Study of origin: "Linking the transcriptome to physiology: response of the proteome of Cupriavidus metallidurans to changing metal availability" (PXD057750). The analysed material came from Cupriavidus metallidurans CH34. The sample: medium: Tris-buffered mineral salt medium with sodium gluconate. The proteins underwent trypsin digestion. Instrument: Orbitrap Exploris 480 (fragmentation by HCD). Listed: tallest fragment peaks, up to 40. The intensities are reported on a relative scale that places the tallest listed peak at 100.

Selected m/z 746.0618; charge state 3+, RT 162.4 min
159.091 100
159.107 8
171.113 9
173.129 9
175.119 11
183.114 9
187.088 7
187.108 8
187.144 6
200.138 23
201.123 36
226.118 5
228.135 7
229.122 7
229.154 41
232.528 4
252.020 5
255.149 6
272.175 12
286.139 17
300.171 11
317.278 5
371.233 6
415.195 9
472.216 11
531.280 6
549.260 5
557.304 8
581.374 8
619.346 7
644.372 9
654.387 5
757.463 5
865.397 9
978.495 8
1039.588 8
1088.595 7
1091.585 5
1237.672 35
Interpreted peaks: y3^2+ = 187.144, y5 = 581.374, y9 = 1039.588, y11 = 1237.672, y11^2+ = 619.346, b2 = 229.122, b3 = 415.195, a2 = 201.123, int(LG) = 171.113, int(IW-CO) = 272.175, int(LGD) = 286.139, int(IW) = 300.171, int(WLGD) = 472.216, W immonium = 159.091
Suggested sequence: DIWLGDIWPTSEEIHALLK, probability 90%
PTMs: none | Monoisotopic mass: 2235.1576 Da | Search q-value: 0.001 | From protein: Aconitate hydratase (acnA2, Q1LKF7) | Species: Cupriavidus metallidurans | Order taken from the database: D1-I2, L4-W8, P9-T10, S11-I14, H15-A16, L17-K19